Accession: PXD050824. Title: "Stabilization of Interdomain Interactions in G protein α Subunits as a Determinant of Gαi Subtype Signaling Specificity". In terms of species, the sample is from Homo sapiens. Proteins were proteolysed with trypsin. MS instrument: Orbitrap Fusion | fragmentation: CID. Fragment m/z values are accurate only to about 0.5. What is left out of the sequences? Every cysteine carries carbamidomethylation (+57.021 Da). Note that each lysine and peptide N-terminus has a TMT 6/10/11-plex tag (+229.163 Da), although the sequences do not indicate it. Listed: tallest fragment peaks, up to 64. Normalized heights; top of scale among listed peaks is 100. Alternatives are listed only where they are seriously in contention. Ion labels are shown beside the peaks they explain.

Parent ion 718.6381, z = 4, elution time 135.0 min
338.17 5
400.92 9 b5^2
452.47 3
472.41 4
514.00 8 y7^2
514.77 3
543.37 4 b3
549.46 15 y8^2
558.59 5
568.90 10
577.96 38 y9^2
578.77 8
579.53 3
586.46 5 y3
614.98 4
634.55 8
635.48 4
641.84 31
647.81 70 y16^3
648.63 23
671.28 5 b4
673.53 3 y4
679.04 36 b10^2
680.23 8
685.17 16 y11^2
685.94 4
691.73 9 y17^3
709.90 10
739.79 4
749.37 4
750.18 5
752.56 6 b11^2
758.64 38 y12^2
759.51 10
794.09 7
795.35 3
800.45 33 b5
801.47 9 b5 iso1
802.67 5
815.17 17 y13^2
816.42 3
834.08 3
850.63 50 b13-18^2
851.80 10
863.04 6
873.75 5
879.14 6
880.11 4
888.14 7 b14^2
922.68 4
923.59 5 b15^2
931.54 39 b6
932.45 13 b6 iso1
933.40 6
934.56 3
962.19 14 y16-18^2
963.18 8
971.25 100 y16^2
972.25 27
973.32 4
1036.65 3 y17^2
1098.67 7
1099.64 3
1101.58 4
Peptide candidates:
* LEAQEMPSQLFTLGASEHSPLK (99%)
Theoretical neutral mass: 2870.5254 Da; Mass error: -0.7 ppm; Share of listed intensity explained: 67%; From protein: Nectin-2 (NECTIN2, Q92692); Species: Homo sapiens; Order taken from the database: L1-A3, P7-Q9, T12-L13, S16-H18, P20-K22